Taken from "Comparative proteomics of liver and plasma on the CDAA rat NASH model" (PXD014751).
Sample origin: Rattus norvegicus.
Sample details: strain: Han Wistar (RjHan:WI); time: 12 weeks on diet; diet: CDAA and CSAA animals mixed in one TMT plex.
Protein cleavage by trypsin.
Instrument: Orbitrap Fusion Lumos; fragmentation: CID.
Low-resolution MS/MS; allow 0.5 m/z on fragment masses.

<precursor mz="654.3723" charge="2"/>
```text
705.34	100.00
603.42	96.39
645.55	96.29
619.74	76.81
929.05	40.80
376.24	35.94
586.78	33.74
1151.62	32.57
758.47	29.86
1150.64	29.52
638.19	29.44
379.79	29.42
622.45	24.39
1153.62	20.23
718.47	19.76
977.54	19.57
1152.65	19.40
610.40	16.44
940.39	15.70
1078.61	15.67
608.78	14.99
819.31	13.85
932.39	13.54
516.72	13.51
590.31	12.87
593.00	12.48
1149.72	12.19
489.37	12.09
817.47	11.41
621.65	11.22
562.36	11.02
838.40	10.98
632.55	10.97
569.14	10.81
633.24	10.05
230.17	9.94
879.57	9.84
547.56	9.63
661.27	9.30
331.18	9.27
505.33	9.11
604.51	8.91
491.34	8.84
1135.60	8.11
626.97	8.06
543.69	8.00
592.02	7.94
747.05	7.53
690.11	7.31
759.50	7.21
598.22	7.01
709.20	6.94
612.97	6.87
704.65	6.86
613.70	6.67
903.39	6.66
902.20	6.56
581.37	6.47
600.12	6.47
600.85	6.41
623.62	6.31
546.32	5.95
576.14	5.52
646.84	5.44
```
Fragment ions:
376.24,y1
489.37,y2
603.42,y3
718.47,y4
817.47,y5
977.54,y6
331.18,b1
491.34,b2
590.31,b3
705.34,b4
819.31,b5
932.39,b6
562.36,a3
645.55,prec-H2O 2+
604.51,y3 iso1
Proposed sequence: [TMT6plex]-TC[Carbamidomethyl]VDNLK[TMT6plex] - confident
Mods: a TMT 6/10/11-plex tag on the N-terminus, carbamidomethylation on C2 and a TMT 6/10/11-plex tag on K7
Calculated monoisotopic mass: 1306.7321 Da
Precursor error: -1.5 ppm
Intensity explained: 40%
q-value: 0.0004
From protein: IQ motif containing GTPase activating protein 2 (Iqgap2, A0A8I6AM38)
Protein positions: 1448-1454
Protein's organism: Rattus norvegicus